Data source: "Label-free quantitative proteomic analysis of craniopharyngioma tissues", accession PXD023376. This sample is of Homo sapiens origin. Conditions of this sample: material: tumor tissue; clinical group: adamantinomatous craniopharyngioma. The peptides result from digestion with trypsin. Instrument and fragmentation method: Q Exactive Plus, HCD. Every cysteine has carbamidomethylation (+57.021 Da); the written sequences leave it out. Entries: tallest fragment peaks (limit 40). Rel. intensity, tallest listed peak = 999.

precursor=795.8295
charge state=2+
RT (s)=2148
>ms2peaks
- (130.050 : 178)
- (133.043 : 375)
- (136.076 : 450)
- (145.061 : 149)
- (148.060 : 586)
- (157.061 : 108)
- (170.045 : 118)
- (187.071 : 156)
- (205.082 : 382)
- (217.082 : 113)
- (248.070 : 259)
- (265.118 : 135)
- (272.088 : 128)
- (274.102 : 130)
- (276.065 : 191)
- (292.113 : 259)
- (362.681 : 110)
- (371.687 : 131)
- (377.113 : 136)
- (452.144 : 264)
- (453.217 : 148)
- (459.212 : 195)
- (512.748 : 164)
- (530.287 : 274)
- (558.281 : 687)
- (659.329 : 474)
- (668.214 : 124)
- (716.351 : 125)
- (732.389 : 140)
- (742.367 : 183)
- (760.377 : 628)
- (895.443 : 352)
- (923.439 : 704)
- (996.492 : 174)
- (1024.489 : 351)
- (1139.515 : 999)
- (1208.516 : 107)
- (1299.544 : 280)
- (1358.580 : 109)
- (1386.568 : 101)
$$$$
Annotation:
m/z 148.060: y1 +Q(deam)
m/z 205.082: y2 +G
m/z 292.113: y3 +S
m/z 452.144: y4 +C
m/z 668.214: y6 +TD
m/z 459.212: b4
m/z 558.281: b5 +V
m/z 659.329: b6 +T
m/z 760.377: b7 +T
m/z 923.439: b8 +Y
m/z 1024.489: b9 +T
m/z 512.748: b9++
m/z 1139.515: b10 +D
m/z 1299.544: b11 +C
m/z 1386.568: b12 +S
m/z 130.050: y1-H2O
m/z 187.071: y2-H2O
m/z 274.102: y3-H2O
m/z 742.367: b7-H2O
m/z 371.687: b7-H2O++
m/z 453.217: b8-H2O++
m/z 530.287: a5
m/z 895.443: a8
m/z 996.492: a9
m/z 1358.580: a12
m/z 145.061: int SG
m/z 217.082: int TD
m/z 248.070: int CS
m/z 265.118: int TY
m/z 276.065: int DC
m/z 377.113: int TDC
m/z 133.043: Imm-C(cam)
m/z 136.076: Imm-Y
What it could be:
1. RGNMVTTYTDCSGQ(deam) (prob. 99%)
Modified residues: deamidation on Q14; Molecular formula: C62H99N19O26S2; Error: -0.4 ppm; Matched intensity: 92%; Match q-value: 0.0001; Measured neutral mass: 1589.644 Da